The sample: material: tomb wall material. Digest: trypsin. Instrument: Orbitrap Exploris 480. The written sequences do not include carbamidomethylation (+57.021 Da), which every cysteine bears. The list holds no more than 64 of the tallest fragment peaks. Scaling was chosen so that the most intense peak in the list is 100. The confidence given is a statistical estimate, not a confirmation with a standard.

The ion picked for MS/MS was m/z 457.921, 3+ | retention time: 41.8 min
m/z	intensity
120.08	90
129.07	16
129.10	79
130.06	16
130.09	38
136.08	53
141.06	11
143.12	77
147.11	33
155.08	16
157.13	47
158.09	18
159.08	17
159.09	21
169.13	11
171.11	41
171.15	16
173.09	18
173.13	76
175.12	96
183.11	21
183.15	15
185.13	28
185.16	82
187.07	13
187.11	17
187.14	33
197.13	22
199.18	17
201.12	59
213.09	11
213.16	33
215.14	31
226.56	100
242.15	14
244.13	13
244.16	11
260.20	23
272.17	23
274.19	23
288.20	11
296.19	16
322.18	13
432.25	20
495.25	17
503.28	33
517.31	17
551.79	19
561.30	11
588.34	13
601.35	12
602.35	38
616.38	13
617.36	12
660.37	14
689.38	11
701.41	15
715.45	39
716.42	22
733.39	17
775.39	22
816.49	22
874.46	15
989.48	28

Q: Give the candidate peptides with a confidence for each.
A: AVVLDVDVEKER
Confidence: confident
Alternatives: none

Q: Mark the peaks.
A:
- 175.12: y1
- 432.25: y3
- 561.30: y4
- 660.37: y5
- 775.39: y6
- 874.46: y7
- 989.48: y8
- 495.25: y8(2+)
- 551.79: y9(2+)
- 171.11: b2
- 158.09: y1-17
- 143.12: a2

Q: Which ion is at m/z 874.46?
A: Ion y7 is the peak at m/z 874.46: the last 7 residues (VDVEKER), charge 1+.

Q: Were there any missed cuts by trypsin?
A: The enzyme failed to cut after K10, giving a count of 1.

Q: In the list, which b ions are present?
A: b2.